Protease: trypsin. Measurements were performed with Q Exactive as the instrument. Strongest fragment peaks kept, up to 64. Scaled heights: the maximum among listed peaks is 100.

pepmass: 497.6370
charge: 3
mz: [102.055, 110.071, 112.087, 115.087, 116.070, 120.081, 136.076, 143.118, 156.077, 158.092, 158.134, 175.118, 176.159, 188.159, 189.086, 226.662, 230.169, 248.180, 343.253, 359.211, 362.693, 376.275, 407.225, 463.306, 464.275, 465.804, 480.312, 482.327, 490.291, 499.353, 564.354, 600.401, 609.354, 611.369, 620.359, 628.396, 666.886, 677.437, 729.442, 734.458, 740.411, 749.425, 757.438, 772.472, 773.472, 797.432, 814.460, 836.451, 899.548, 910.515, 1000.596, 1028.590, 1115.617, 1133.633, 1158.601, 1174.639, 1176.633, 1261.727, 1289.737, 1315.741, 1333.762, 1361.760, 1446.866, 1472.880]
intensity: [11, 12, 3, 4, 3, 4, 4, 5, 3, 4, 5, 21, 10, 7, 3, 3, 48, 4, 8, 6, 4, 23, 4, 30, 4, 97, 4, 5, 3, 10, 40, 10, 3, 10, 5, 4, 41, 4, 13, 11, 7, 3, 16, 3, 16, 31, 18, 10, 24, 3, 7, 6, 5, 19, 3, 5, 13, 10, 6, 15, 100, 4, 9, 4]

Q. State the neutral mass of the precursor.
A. M = (m/z − 1.00728) × 3 = 1489.889 Da.

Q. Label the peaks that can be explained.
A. 376.28 (y1), 463.31 (y2), 564.35 (y3), 677.44 (y4), 734.46 (y5), 343.25 (b1), 499.35 (b2), 628.40 (b3), 757.44 (b4), 814.46 (b5), 464.28 (b6^2+), 1028.59 (b7), 1115.62 (b8), 482.33 (b2-NH3), 611.37 (b3-NH3), 740.41 (b4-NH3), 797.43 (b5-NH3), 910.52 (b6-NH3), 600.40 (a3), 729.44 (a4), 1000.60 (a7), 102.06 (imm E), 112.09 (imm R-NH3), 230.17 (tag ion)

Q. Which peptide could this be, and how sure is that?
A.
1. (+229.16)-LREEGITSK(+229.16) | confident, 99%